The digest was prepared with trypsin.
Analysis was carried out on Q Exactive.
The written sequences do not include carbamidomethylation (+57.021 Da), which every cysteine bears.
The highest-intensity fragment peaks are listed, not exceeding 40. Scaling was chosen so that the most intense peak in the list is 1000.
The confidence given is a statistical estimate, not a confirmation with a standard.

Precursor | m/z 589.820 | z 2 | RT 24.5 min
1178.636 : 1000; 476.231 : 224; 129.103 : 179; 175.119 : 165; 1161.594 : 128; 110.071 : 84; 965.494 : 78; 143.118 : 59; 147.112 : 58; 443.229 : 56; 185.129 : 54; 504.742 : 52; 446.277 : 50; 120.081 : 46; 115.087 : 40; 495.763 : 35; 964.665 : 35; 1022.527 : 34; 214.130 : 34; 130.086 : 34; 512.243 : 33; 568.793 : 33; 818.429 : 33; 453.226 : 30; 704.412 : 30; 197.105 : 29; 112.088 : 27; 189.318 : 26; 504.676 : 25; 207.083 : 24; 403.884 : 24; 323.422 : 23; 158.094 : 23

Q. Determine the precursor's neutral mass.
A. Result 1177.625 Da; calc: (m/z − 1.00728) × 2.

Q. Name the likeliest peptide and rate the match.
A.
1. GRFDKELSAR | confident

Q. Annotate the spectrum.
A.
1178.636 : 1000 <unassigned>; 476.231 : 224 <b4>; 129.103 : 179 <unassigned>; 175.119 : 165 <y1>; 1161.594 : 128 <unassigned>; 110.071 : 84 <unassigned>; 965.494 : 78 <y8>; 143.118 : 59 <unassigned>; 147.112 : 58 <unassigned>; 443.229 : 56 <unassigned>; 185.129 : 54 <unassigned>; 504.742 : 52 <unassigned>; 446.277 : 50 <y4>; 120.081 : 46 <imm F>; 115.087 : 40 <unassigned>; 495.763 : 35 <unassigned>; 964.665 : 35 <unassigned>; 1022.527 : 34 <unassigned>; 214.130 : 34 <b2>; 130.086 : 34 <unassigned>; 512.243 : 33 <unassigned>; 568.793 : 33 <unassigned>; 818.429 : 33 <y7>; 453.226 : 30 <unassigned>; 704.412 : 30 <unassigned>; 197.105 : 29 <b2-NH3>; 112.088 : 27 <imm R-NH3>; 189.318 : 26 <unassigned>; 504.676 : 25 <unassigned>; 207.083 : 24 <unassigned>; 403.884 : 24 <unassigned>; 323.422 : 23 <unassigned>; 158.094 : 23 <y1-NH3>

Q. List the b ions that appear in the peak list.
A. b2 and b4.